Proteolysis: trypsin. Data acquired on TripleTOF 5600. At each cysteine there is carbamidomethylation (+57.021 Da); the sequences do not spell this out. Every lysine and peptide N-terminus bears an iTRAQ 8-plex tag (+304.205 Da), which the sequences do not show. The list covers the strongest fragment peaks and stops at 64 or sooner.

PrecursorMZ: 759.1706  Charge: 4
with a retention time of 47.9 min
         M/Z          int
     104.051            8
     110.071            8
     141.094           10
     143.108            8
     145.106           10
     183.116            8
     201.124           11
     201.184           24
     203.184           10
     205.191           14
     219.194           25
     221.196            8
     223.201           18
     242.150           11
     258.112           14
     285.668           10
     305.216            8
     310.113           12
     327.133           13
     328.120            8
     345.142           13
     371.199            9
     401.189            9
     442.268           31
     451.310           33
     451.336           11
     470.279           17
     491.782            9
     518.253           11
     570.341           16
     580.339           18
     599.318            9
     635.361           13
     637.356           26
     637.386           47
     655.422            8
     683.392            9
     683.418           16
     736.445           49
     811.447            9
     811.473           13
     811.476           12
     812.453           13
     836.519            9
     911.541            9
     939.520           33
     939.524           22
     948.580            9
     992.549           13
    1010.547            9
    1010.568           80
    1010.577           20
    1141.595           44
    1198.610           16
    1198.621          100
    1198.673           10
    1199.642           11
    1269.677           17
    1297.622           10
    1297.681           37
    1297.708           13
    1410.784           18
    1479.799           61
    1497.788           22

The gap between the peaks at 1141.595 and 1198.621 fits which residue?
Between the peaks lies a gap of 57.026, matching glycine (G), for which the residue mass is 57.021.

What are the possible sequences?
HQIQQAMGVLSLQESMLVVGEK
Posterior probability: 99%

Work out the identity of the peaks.
451.310 -> y1; 637.386 -> y3; 736.445 -> y4; 812.453 -> y12^2; 442.268 -> b1; 570.341 -> b2; 285.668 -> b2^2; 683.418 -> b3; 811.473 -> b4; 939.524 -> b5; 1010.568 -> b6; 1141.595 -> b7; 1198.621 -> b8; 1297.708 -> b9; 1410.784 -> b10; 1497.788 -> b11; 992.549 -> b6-18; 1479.799 -> b11-18; 655.422 -> a3; 911.541 -> a5; 201.124 -> internal-LS; 242.150 -> internal-QI; 345.142 -> internal-QES; 104.051 -> imm. M; 110.071 -> imm. H

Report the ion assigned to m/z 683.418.
The signal at m/z 683.418 corresponds to b3, namely the first 3 residues (HQI), charge 1+.